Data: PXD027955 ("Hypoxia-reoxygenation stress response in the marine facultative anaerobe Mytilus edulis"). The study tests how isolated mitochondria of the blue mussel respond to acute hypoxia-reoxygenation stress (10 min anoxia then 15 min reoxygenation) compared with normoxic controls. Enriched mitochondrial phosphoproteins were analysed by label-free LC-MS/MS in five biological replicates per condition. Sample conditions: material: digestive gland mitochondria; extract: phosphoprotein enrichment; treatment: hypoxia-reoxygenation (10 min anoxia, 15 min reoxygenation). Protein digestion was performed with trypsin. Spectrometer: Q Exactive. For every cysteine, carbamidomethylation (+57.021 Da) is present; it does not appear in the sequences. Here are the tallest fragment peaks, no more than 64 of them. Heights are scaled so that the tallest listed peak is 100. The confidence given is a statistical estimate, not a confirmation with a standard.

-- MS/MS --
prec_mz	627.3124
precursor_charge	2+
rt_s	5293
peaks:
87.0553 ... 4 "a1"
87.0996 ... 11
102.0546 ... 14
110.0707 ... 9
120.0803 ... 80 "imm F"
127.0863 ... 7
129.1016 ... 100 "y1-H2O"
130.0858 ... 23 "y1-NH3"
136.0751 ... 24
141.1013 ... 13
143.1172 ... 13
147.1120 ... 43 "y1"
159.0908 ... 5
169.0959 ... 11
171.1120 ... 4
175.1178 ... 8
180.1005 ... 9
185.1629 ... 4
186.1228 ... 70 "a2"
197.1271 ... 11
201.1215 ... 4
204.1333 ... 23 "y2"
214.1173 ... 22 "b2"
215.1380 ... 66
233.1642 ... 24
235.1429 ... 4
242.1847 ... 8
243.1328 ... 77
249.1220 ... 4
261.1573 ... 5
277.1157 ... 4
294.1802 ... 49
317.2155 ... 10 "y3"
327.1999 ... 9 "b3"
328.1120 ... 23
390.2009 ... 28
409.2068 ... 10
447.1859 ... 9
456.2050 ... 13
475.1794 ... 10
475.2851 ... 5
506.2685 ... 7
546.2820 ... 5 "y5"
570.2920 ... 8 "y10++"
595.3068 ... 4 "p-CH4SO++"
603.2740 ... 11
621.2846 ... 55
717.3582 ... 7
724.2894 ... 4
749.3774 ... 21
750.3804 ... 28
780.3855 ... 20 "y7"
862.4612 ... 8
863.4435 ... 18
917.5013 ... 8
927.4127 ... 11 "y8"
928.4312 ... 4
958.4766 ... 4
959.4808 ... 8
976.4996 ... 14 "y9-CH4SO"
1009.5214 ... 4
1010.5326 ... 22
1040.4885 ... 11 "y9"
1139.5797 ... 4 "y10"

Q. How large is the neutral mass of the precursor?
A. 1252.610 Da, which is the difference m/z − 1.00728 multiplied by 2.

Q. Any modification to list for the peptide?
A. Yes. On the peptide: oxidation on M4.

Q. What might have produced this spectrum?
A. {"NVLM[Oxidation]SFNDIGK": 0.99}
Apparently also in the isolation window: LEFIKPDDFK, 2+, precursor 626.33. Ions: 243.1328 b2, 294.1802 y2, 390.2009 b3, 409.2068 y3, 621.2846 y5, 749.3774 y6, 862.4612 y7, 958.4766 b8